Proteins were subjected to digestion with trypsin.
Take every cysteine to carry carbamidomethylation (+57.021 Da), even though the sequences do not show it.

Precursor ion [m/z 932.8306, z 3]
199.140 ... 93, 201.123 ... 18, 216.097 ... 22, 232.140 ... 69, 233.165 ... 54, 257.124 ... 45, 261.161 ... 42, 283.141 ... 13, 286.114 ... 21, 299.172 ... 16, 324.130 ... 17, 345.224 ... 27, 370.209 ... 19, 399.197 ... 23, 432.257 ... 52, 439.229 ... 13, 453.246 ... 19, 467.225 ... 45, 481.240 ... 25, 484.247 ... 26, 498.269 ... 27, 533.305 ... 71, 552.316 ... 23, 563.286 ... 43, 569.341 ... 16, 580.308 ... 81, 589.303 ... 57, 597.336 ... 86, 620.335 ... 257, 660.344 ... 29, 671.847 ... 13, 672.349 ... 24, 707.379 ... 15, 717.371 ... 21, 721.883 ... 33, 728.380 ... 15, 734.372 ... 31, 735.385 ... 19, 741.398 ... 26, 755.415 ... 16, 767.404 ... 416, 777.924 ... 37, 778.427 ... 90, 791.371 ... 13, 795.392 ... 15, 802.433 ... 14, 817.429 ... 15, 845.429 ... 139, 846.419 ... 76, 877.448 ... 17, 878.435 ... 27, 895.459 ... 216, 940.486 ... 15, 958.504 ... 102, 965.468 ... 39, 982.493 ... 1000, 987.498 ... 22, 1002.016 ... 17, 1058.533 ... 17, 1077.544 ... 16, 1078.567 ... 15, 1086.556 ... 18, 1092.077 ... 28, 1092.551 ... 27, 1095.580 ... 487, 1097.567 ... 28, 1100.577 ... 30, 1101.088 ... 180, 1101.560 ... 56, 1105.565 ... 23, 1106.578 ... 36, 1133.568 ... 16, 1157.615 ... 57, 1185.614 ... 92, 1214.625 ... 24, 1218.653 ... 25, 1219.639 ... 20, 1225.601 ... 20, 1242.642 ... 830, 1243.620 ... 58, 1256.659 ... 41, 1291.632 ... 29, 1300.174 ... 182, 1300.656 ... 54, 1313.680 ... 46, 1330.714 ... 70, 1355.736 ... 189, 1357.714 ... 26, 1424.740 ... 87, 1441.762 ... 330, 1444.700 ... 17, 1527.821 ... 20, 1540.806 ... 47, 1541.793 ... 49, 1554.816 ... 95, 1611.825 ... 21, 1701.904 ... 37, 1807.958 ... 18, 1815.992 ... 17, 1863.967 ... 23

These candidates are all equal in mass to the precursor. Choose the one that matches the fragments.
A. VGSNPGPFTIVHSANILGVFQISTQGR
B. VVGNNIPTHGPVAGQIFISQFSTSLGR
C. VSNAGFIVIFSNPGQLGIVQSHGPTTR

B
Ion types: b and y; matched: 1 for A, 25 for B and 3 for C.

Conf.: 99%
Annotation: y_9+ at 982.493, y_11+ at 1242.642, y_10+ at 1095.580, y_7+ at 767.404, b_15+ at 1441.762, y_6+ at 620.335, y_8+ at 895.459, y_12+ at 1355.736, b_16+ at 1554.816, b_15-NH3+ at 1424.740, b_6+ at 597.336, b_6-NH3+ at 580.308, y_5+ at 533.305, y_2+ at 232.140, internal IF-CO at 233.165, y_4+ at 432.257, y_14+ at 1540.806, b_14+ at 1313.680, b_5-NH3+ at 467.225, internal AGQ at 257.124, internal IF at 261.161, b_13+ at 1256.659, y_9-NH3+ at 965.468, b_17+ at 1701.904, b_16++ at 777.924, y_21++ at 1100.577, y_21-NH3++ at 1092.077, y_3+ at 345.224, y_8-NH3+ at 878.435, b_5+ at 484.247, internal GNNI at 399.197, internal SQ at 216.097, internal GNN at 286.114, y_15+ at 1611.825, y_11-NH3+ at 1225.601, b_4+ at 370.209, internal PVAGQ at 453.246, internal IS at 201.123, y_17+ at 1807.958, b_11+ at 1086.556, y_8-H2O+ at 877.448, internal GQI at 299.172, a_6+ at 569.341, y_10-NH3+ at 1078.567, y_8-H2O++ at 439.229